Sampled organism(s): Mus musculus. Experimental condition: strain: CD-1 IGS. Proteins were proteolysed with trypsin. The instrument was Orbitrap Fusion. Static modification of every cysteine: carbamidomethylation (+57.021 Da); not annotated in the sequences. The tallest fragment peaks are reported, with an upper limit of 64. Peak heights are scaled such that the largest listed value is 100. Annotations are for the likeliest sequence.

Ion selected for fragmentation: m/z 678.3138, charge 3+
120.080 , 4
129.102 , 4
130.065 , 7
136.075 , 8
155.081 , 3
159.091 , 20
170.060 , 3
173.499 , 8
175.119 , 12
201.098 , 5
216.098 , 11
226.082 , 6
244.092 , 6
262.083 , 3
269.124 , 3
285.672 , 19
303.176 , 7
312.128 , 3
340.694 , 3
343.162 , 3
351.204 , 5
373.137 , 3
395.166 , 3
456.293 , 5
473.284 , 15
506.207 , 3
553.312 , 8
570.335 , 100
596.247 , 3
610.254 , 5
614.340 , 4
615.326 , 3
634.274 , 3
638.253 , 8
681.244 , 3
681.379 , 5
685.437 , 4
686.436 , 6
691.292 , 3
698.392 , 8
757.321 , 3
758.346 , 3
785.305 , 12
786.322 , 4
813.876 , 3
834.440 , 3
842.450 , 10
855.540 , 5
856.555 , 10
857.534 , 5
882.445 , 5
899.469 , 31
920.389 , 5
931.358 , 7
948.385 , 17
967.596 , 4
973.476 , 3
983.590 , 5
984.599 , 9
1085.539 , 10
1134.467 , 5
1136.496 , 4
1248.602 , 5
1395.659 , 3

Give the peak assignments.
175.119 [y1 +R], 303.176 [y2 +Q], 473.284 [y4 +GI], 570.335 [y5 +P], 285.672 [y5^2+], 698.392 [y6 +Q], 842.450 [y8 +GS], 899.469 [y9 +G], 1085.539 [y10 +W], 1248.602 [y11 +Y], 244.092 [b2 +NE], 373.137 [b3 +E], 638.253 [b5 +QH], 948.385 [b7 +FY], 1134.467 [b8 +W], 596.247 [b9^2+ +G], 553.312 [y5-17], 882.445 [y9-17], 226.082 [b2-18], 931.358 [b7-17], 216.098 [a2], 610.254 [a5], 920.389 [a7], 155.081 [int(PG)], 395.166 [int(EQH)], 634.274 [int(HFYW)], 120.080 [imm(F)], 136.075 [imm(Y)], 159.091 [imm(W)]

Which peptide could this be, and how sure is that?
NEEQHFYWGGSQPGIQR
Conf.: near certain, 99%

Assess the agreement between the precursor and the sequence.
The calculated m/z comes out at 678.3135, for an error of +0.4 ppm.

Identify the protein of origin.
Contactin-associated protein 1 (Cntnap1, O54991), residues 699 to 715.